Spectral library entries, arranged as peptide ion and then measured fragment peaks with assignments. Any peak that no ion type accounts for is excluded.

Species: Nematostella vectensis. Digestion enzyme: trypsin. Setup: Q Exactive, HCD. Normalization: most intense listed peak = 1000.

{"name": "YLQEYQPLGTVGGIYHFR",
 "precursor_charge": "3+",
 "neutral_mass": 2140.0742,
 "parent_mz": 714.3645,
 "ms2": [[175.119, 200, "y1"], [226.118, 79, "int(QP)"], [242.150, 93, "int(LQ)"], [249.160, 778, "a2"], [258.108, 200, "int(QE)"], [277.155, 219, "b2"], [292.129, 223, "int(YQ)"], [322.187, 149, "y2"], [369.213, 82, "int(PLGT)"], [403.162, 104, "int(QEY-H2O)"], [405.212, 133, "b3"], [421.173, 108, "int(QEY)"], [425.221, 117, "y7 2+"], [459.247, 104, "y3"], [534.257, 118, "b4"], [553.789, 93, "y10 2+"], [622.307, 272, "y4"], [649.854, 126, "y12-H2O 2+"], [658.859, 588, "y12 2+"], [697.320, 94, "b5"], [792.419, 172, "y6"], [825.371, 166, "b6"], [849.436, 1000, "y7"], [924.468, 94, "y16-NH3 2+"], [948.501, 326, "y8"], [1049.551, 135, "y9"], [1106.574, 455, "y10"], [1316.711, 542, "y12"]]}
Match confidence: very high